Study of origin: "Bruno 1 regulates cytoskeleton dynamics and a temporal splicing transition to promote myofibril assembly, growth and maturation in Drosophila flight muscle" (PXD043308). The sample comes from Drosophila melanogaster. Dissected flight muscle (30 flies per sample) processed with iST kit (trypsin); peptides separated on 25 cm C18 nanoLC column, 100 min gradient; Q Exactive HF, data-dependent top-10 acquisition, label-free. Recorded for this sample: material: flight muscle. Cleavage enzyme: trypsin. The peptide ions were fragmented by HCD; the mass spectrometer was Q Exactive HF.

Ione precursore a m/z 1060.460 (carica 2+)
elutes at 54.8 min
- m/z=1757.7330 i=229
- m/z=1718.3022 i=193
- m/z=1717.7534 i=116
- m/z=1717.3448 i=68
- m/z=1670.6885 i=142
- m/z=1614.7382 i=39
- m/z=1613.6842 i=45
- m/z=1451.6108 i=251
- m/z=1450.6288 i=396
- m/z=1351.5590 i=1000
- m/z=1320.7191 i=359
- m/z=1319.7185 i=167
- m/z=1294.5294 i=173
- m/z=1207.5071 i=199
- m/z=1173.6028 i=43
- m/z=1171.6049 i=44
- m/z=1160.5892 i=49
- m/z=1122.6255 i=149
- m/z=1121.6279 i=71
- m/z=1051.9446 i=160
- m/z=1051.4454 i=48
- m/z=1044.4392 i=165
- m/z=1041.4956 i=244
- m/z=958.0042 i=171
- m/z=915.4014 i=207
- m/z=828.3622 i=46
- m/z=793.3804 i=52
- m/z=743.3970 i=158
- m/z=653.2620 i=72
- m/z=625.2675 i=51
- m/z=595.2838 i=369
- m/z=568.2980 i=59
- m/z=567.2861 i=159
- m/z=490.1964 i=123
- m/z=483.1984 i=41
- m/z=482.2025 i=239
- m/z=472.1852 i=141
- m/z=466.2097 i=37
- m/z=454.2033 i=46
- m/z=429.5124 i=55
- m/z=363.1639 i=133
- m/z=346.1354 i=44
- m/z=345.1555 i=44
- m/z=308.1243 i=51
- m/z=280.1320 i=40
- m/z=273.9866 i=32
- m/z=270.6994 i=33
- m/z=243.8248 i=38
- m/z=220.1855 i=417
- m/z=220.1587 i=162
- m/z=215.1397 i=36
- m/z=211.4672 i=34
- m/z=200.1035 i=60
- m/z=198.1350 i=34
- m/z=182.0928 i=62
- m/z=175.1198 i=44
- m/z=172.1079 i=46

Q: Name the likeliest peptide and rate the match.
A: QAYSGYVGSYESC[Carbamidomethyl]STSAFR
Certainty: 0.98
Could also be: -

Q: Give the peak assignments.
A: {"y_1": 175.1198, "y_7": 828.3622, "y_8": 915.4014, "y_9": 1044.4392, "y_10": 1207.5071, "y_11": 1294.5294, "y_12": 1351.5590, "y_13": 1450.6288, "y_14": 1613.6842, "y_15": 1670.6885, "y_16": 1757.7330, "b_2": 200.1035, "b_3": 363.1639, "b_2-H2O": 182.0928, "b_3-H2O": 345.1555, "b_3-NH3": 346.1354, "b_5-NH3": 490.1964, "b_6-NH3": 653.2620, "a_2": 172.1079, "precursor-H2O(2+)": 1051.4454, "precursor-NH3(2+)": 1051.9446, "int(YSG)": 308.1243}